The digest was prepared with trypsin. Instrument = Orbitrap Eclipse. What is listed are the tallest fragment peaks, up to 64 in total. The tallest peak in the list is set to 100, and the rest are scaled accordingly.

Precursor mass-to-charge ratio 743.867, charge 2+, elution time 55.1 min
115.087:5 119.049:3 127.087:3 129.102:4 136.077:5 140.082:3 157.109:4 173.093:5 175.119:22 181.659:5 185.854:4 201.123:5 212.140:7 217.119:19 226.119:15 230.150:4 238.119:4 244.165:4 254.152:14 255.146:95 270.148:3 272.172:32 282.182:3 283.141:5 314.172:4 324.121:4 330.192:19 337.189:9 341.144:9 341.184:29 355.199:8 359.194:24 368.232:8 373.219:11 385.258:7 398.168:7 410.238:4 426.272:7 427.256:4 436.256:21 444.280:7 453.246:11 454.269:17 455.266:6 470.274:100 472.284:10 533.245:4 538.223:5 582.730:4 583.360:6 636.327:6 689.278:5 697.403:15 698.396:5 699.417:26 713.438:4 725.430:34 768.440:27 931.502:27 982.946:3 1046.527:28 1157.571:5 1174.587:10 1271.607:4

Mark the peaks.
{"y1 +R": 175.119, "y3 +PT": 373.219, "y4 +P": 470.274, "y5 +I": 583.360, "y6 +N": 697.403, "y7 +A": 768.440, "y8 +Y": 931.502, "y9 +D": 1046.527, "y10 +Q": 1174.587, "y11^2 +P": 636.327, "y1-H2O": 157.109, "y4-NH3": 453.246, "y10-NH3": 1157.571, "b6-H2O": 538.223, "internal-GPQ": 283.141, "internal-PQD": 341.144, "internal-GPQD": 398.168, "imm(Y)": 136.077}

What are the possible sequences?
ASGPQDYANIPPTR [secure]